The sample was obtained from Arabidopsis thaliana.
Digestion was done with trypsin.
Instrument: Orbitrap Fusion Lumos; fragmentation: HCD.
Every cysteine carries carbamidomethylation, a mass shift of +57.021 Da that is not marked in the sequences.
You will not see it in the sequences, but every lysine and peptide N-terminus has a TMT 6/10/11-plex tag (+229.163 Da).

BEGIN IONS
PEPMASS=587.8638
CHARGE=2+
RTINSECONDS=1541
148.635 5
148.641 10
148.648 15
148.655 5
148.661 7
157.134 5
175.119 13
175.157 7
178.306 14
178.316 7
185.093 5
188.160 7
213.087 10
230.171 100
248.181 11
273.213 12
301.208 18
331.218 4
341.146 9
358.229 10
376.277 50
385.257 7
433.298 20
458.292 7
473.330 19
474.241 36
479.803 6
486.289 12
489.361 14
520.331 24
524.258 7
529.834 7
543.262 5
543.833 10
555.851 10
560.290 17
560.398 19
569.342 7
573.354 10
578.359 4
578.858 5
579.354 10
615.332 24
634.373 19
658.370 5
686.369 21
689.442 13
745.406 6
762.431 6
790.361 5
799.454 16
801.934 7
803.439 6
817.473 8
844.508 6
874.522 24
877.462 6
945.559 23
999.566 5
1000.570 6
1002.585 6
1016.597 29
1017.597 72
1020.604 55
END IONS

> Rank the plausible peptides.
AGQEALK
Match probability: 99%

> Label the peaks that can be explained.
cleaved tag: 230.171
y1: 376.277
y6: 874.522
b4: 615.332
b5: 686.369
y3: 560.398
b1: 301.208
b6: 799.454
y2: 489.361
y4: 689.442
b3: 486.289
a1: 273.213
precursor-17^2: 579.354
b2: 358.229
a3: 458.292
precursor-18^2: 578.858
a5: 658.370

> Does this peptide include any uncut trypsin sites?
None present.

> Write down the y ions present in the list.
y1, y2, y3, y4 and y6.

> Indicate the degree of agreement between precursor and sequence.
Against the calculated m/z of 587.8634, the error is +0.6 ppm.

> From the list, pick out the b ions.
b1, b2, b3, b4, b5 and b6.